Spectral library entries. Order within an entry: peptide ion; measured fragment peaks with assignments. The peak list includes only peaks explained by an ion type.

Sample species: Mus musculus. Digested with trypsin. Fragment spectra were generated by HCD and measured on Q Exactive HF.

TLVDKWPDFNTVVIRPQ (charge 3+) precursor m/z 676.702
  pic 120.081 / 21 (imm F)
  pic 147.076 / 3 (y_1)
  pic 159.092 / 7 (imm W)
  pic 173.129 / 6 (int(TV-CO))
  pic 187.144 / 100 (a_2)
  pic 197.129 / 6 (b_2-H2O)
  pic 201.124 / 5 (int(TV))
  pic 213.087 / 4 (int(PD))
  pic 215.139 / 33 (b_2)
  pic 226.119 / 7 (y_2-H2O)
  pic 244.129 / 19 (y_2)
  pic 314.207 / 4 (b_3)
  pic 343.199 / 8 (int(VDK))
  pic 369.261 / 5 (int(VIR))
  pic 383.202 / 3 (y_3-NH3)
  pic 400.231 / 7 (y_3)
  pic 430.207 / 4 (int(DKW))
  pic 474.198 / 2 (int(PDFN))
  pic 513.315 / 22 (y_4)
  pic 529.277 / 15 (int(VDKW))
  pic 612.383 / 44 (y_5)
  pic 711.452 / 18 (y_6)
  pic 812.500 / 9 (y_7)
  pic 1073.609 / 3 (y_9)
  pic 1267.684 / 3 (y_11-H2O)
  pic 1268.676 / 4 (y_11-NH3)
  pic 1285.694 / 11 (y_11)
Confidence in the match: confident, 99%

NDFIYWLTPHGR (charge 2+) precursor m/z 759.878
  pic 120.081 / 86 (imm F)
  pic 136.076 / 29 (imm Y)
  pic 159.091 / 15 (imm W)
  pic 175.119 / 26 (y_1)
  pic 187.144 / 10 (int(LT-CO))
  pic 197.128 / 8 (int(LT-H2O))
  pic 202.082 / 15 (a_2)
  pic 215.138 / 9 (int(LT))
  pic 230.077 / 42 (b_2)
  pic 232.141 / 7 (y_2)
  pic 233.165 / 13 (int(FI-CO))
  pic 235.118 / 9 (int(PH))
  pic 261.160 / 8 (int(FI))
  pic 349.150 / 6 (a_3)
  pic 350.149 / 7 (int(YW))
  pic 359.134 / 5 (b_3-H2O)
  pic 360.118 / 9 (b_3-NH3)
  pic 377.145 / 100 (b_3)
  pic 449.226 / 7 (y_4-NH3)
  pic 466.252 / 39 (y_4)
  pic 490.230 / 11 (b_4)
  pic 567.300 / 25 (y_5)
  pic 680.383 / 32 (y_6)
  pic 866.461 / 42 (y_7)
  pic 1029.526 / 54 (y_8)
  pic 1142.613 / 12 (y_9)
Confidence in the match: confident, 99%

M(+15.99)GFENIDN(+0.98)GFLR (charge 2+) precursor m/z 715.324
  pic 120.081 / 100 (imm F)
  pic 141.066 / 10 (b_2-CH4SO)
  pic 175.119 / 42 (y_1)
  pic 177.069 / 8 (a_2)
  pic 205.064 / 25 (b_2)
  pic 288.136 / 10 (b_3-CH4SO)
  pic 352.132 / 26 (b_3)
  pic 492.292 / 43 (y_4)
  pic 607.318 / 33 (y_5)
  pic 722.345 / 34 (y_6)
  pic 835.429 / 12 (y_7)
  pic 949.472 / 15 (y_8)
  pic 1078.513 / 13 (y_9)
Confidence in the match: confident, 99%